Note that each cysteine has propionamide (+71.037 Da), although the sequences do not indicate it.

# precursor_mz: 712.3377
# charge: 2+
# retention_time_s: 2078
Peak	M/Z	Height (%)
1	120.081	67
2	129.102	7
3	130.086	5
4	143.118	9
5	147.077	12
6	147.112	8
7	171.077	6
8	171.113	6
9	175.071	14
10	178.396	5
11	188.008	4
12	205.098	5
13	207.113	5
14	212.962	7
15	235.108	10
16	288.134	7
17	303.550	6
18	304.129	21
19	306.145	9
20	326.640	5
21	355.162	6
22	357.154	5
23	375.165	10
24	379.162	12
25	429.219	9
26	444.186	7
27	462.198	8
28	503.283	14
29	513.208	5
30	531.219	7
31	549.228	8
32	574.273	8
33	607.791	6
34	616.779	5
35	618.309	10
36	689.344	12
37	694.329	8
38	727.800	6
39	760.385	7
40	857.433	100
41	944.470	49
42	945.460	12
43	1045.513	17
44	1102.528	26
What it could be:
1) SSFGTSPAADNLEK (near certain, 99%)
PTMs: none
Molecular formula: C60H94N16O24
Precursor mass error: -1.3 ppm
Share of listed intensity explained: 78%
Cleavages seen: 10 of 13
Protein: OCIA domain-containing protein 1 (Ociad1, Q5E948)
Residues: 142-155
Measured neutral mass: 1422.661 Da
Specificity: one end was not made by the enzyme
Order taken from the database: N11-E13
Explained peaks: {"120.08": "imm(F)", "129.10": "y1-H2O", "130.09": "y1-NH3", "147.08": "a2", "147.11": "y1", "175.07": "b2", "205.10": "internal FG", "207.11": "internal SF-CO", "235.11": "internal SF", "288.13": "internal FGT-H2O", "304.13": "b3-H2O", "306.15": "internal FGT", "355.16": "internal PAAD", "379.16": "b4", "429.22": "y8 2+", "462.20": "b5-H2O", "503.28": "y4", "549.23": "b6-H2O", "618.31": "y5", "689.34": "y6", "760.39": "y7", "857.43": "y8", "944.47": "y9", "1045.51": "y10", "1102.53": "y11"}

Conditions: The sample analysed here came from Bos taurus. Kidney cortex and medulla powder was lysed, separated by SDS-PAGE, and each lane cut into 10 slices for in-gel trypsin digestion. Peptides were run on EASY-nLC 1200 C18 nanoLC with a Q Exactive HF Orbitrap; slice data merged per animal. Sample conditions: strain: German Holstein; material: kidney cortex and medulla; medium: total mixed ration, 15% crude protein. The sample was digested using trypsin. What were the spectra measured on? Q Exactive HF.